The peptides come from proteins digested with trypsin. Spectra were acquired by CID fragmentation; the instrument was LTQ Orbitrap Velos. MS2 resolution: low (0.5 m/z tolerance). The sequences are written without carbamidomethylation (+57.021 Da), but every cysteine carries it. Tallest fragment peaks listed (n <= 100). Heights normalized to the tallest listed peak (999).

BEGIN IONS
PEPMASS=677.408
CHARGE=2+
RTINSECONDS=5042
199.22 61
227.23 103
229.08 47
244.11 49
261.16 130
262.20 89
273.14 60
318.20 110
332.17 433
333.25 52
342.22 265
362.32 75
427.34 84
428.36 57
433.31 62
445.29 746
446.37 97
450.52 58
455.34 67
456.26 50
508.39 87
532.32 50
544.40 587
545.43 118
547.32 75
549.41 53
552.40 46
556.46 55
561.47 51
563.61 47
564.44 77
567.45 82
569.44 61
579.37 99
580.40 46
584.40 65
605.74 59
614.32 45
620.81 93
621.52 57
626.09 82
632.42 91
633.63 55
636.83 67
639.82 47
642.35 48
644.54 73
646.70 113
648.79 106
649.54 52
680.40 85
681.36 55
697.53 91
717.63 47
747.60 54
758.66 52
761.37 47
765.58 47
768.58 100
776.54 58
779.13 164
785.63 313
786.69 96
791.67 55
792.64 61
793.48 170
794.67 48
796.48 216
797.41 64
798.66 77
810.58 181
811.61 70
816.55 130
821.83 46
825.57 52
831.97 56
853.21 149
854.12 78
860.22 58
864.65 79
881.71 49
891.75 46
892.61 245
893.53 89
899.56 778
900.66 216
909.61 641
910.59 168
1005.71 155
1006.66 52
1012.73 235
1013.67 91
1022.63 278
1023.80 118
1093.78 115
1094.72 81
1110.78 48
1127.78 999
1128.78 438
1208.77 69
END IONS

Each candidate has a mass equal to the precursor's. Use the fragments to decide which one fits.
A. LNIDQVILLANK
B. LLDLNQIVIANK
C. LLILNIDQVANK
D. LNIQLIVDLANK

LLDLNQIVIANK, choice B. Matched fragment ions of the b and y series: 12 for A, 20 for B, 10 for C and 10 for D.

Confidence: 0.99
Ion assignments:
199.22 → a(2)
227.23 → b(2)
261.16 → y(2)
332.17 → y(3)
342.22 → b(3)
427.34 → a(4) or y(4)-H2O
445.29 → y(4)
446.37 → y(4) M+1
455.34 → b(4)
544.40 → y(5)
545.43 → y(5) M+1
552.40 → b(5)-NH3
564.44 → y(10)++
569.44 → b(5)
680.40 → b(6)-NH3
697.53 → b(6)
785.63 → y(7)
786.69 → y(7) M+1
793.48 → b(7)-NH3
794.67 → b(7)-NH3 M+1
810.58 → b(7)
811.61 → b(7) M+1
892.61 → b(8)-NH3
893.53 → b(8)-NH3 M+1
899.56 → y(8)
900.66 → y(8) M+1
909.61 → b(8)
910.59 → b(8) M+1
1005.71 → b(9)-NH3
1006.66 → b(9)-NH3 M+1
1012.73 → y(9)
1013.67 → y(9) M+1
1022.63 → b(9)
1023.80 → b(9) M+1
1093.78 → b(10)
1094.72 → b(10) M+1
1127.78 → y(10)
1128.78 → y(10) M+1